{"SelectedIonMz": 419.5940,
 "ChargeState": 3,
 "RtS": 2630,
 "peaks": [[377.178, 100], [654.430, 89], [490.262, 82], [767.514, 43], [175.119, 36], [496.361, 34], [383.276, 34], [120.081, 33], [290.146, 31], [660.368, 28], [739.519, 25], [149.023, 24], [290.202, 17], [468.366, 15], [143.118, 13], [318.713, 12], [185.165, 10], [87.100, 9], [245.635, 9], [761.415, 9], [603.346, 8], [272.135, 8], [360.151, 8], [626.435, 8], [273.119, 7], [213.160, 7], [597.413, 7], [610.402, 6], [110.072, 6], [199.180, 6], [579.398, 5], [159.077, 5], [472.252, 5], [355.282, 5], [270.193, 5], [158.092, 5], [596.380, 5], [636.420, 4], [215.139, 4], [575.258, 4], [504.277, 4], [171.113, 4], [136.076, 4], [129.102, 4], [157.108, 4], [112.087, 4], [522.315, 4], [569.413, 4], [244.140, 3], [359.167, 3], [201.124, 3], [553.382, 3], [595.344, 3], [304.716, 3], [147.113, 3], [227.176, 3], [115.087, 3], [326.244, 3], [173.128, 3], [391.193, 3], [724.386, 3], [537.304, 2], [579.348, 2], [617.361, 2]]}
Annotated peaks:
mz,ion
175.12,y1 +R
290.15,y2 +N(deam)
377.18,y3 +S
490.26,y4 +L
245.64,y4++
603.35,y5 +L
660.37,y6 +G
761.42,y7 +T
270.19,b2 +RI
383.28,b3 +L
496.36,b4 +I
597.41,b5 +T
654.43,b6 +G
767.51,b7 +L
157.11,y1-H2O
158.09,y1-NH3
272.14,y2-H2O
273.12,y2-NH3
359.17,y3-H2O
360.15,y3-NH3
472.25,y4-H2O
579.40,b5-H2O
290.20,b5-H2O++
636.42,b6-H2O
318.71,b6-H2O++
355.28,a3
468.37,a4
569.41,a5
626.44,a6
739.52,a7
143.12,internal GL-CO
159.08,internal TG
171.11,internal GL
173.13,internal LS-CO
199.18,internal IL-CO
201.12,internal LS
215.14,internal IT
227.18,internal IL
112.09,immonium R-NH3
Ranked matches:
  RILITGLLSN(deam)R, high, 99%
Elemental formula: C55H101N17O16; Share of listed intensity explained: 82%; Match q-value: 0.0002; Organism: Cupriavidus necator; Precursor neutral mass: 1255.760 Da; Residues the ladder does not order: R1-I2

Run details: The sample was taken from Cupriavidus necator H16. The sample: strain: H16 (DSM 428); genome: GCA_000009285.2; material: whole cells; setting: chemostat steady state; medium: minimal medium, ammonium limitation (fructose carbon source); dilution rate: 0.20 per hour. Digestion enzyme: trypsin. Instrument = Q Exactive HF; fragmentation = HCD.